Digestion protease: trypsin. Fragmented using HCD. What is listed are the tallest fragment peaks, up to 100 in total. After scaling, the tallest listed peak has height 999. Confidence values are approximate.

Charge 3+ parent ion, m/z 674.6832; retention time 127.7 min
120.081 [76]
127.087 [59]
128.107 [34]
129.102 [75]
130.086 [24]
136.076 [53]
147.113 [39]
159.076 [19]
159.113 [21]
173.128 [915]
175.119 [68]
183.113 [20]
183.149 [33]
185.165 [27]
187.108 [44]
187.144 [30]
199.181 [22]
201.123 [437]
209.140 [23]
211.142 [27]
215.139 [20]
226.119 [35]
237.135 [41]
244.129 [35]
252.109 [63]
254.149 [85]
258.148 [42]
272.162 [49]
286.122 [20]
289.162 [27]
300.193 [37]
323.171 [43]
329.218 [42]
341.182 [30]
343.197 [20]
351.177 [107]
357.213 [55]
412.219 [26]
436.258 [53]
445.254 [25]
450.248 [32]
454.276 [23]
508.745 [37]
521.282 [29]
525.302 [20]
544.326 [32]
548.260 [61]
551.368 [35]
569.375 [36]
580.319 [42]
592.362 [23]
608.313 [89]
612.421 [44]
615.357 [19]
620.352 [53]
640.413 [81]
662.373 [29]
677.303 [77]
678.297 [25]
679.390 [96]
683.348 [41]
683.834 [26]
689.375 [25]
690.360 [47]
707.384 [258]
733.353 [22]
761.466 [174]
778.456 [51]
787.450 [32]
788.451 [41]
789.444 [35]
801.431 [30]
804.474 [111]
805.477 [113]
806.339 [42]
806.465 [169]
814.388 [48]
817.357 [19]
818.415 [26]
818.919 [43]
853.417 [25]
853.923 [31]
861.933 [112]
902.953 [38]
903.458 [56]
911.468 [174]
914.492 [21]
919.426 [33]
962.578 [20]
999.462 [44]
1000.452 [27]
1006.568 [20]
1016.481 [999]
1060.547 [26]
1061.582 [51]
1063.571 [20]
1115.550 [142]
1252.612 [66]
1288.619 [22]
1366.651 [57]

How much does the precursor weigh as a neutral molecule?
2021.028 Da, found by subtracting 1.00728 from the m/z and multiplying the difference by 3.

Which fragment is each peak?
- 175.119: y1 +R
- 289.162: y2 +N
- 548.260: y4 +MQ
- 677.303: y5 +Q(deam)
- 806.339: y6 +E
- 919.426: y7 +L
- 1016.481: y8 +P
- 508.745: y8^2
- 1115.550: y9 +V
- 1252.612: y10 +H
- 1366.651: y11 +N
- 683.834: y11^2
- 818.415: y14^2 +GLV
- 861.933: y15^2 +S
- 911.468: y16^2 +V
- 201.123: b2 +TV
- 300.193: b3 +V
- 1006.568: b10
- 999.462: y8-NH3
- 853.417: y15-NH3^2
- 902.953: y16-NH3^2
- 183.113: b2-H2O
- 173.128: a2
- 159.113: VS-CO internal
- 183.149: PL-CO internal
- 187.108: VS internal
- 209.140: HV-CO internal
- 211.142: PL internal
- 226.119: VSG-H2O internal
- 237.135: HV internal
- 244.129: VSG internal
- 252.109: NH internal
- 343.197: VVSG internal
- 351.177: VNH internal
- 357.213: VSGL internal
- 450.248: VNHV internal
- 818.919: y14^2+i
- 853.923: y15-NH3^2+i
- 903.458: y16-NH3^2+i

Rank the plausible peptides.
TVVSGLVNHVPLEQ(deam)MQNR
Assignment confidence: very likely, 95%